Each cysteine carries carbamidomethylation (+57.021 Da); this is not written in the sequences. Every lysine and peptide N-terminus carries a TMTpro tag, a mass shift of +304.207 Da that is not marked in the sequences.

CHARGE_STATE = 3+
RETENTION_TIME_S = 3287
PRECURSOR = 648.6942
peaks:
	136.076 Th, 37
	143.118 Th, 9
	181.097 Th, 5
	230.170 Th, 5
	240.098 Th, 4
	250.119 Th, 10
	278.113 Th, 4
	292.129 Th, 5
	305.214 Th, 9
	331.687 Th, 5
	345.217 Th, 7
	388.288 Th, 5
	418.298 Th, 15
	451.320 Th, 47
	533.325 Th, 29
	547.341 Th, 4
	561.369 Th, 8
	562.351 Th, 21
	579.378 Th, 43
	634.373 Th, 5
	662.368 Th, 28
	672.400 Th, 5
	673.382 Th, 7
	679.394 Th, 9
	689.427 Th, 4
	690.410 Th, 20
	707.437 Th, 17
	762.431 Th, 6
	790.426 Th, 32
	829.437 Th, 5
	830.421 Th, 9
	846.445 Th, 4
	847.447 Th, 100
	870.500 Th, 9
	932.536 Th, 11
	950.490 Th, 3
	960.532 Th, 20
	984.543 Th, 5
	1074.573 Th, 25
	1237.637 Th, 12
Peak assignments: y1 +K at 451.320 | y2 +Q at 579.378 | y3 +Q at 707.437 | y4 +Y at 870.500 | y5 +N at 984.543 | b1 +L at 418.298 | b2 +D at 533.325 | b3 +E at 662.368 | b4 +Q at 790.426 | b5 +G at 847.447 | b6 +L at 960.532 | b7 +N at 1074.573 | b8 +Y at 1237.637 | y2-H2O at 561.369 | y2-NH3 at 562.351 | y3-H2O at 689.427 | y3-NH3 at 690.410 | b5-H2O at 829.437 | b5-NH3 at 830.421 | a3 at 634.373 | a4 at 762.431 | a6 at 932.536 | internal-NY-CO at 250.119 | internal-NY at 278.113 | internal-YQ at 292.129 | imm. Y at 136.076 | intact tag at 305.214
Shortlist:
1) LDEQGLNYQQK [99%]
PTMs: only the fixed ones
Chemical formula: C73[13C]14H140N18[15N]4O27
Mass error: -0.1 ppm
Explained intensity: 88%
Observed mass: 1943.061 Da
Order not shown by the fragments: none

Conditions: The sample was obtained from Rattus norvegicus. Conditions of this sample: material: hippocampus; time: aged (70 weeks old at start); tmt mix: ethanol gavage and water gavage rats; fraction: 23. Proteolysis was carried out with trypsin. Spectra from Q Exactive HF.